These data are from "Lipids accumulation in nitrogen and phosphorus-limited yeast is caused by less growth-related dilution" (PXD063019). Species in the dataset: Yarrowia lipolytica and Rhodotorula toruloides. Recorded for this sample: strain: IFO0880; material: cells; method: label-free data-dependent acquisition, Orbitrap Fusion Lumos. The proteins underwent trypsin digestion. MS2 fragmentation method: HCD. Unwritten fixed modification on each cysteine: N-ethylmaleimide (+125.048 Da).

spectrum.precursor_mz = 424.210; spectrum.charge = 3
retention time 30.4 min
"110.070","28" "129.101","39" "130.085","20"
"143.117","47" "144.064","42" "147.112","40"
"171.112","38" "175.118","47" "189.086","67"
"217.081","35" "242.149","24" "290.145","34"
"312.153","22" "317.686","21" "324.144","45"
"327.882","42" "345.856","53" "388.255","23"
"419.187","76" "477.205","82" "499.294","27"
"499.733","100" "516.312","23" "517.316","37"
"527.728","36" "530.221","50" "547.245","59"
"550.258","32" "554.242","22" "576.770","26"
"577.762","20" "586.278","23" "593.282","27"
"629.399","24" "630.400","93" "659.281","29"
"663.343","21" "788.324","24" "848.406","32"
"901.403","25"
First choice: VWHTSLQEDR
Posterior probability: 0.99
Modifications: none
Formula: C55H83N17O18
Matched intensity: 25%
Precursor neutral mass: 1269.608 Da
Order not shown by the fragments: W2-H3, T4-L6
Fragment assignments:
110.070: imm H
175.118: y1
290.145: y2
419.187: y3
530.221: y4-NH3
547.245: y4
577.762: y9-NH3²⁺
586.278: y9²⁺
593.282: b5-H2O
848.406: y7